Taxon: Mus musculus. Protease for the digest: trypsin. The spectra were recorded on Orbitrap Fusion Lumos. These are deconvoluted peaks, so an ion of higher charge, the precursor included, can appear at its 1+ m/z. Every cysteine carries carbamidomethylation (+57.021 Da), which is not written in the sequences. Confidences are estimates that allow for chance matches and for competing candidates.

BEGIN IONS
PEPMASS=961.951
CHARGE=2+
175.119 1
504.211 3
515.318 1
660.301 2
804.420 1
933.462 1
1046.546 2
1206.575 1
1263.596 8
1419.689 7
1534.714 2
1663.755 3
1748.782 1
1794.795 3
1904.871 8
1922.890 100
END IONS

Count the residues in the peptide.
The peptide has 17 residues.

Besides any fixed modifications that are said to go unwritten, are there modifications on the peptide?
No, none.

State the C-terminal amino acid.
It is arginine (R).

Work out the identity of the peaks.
y1 175.12, b4 504.21, b6 660.30, y7 804.42, y8 933.46, y9 1046.55, y10 1206.58, y11 1263.60, y13 1419.69, y14 1534.71, y15 1663.76, b16 1748.78, y16 1794.80, precursor 1922.89

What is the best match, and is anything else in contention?
- KMEDGVGCLETAEEAKR, probability 99%

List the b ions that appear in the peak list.
b4, b6 and b16.

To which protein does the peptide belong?
Myosin-9 (Myh9, Q8VDD5), residues 1372 to 1388.

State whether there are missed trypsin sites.
The count is 2, after K1 and K16.

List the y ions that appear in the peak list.
y1, y7, y8, y9, y10, y11, y13, y14, y15 and y16.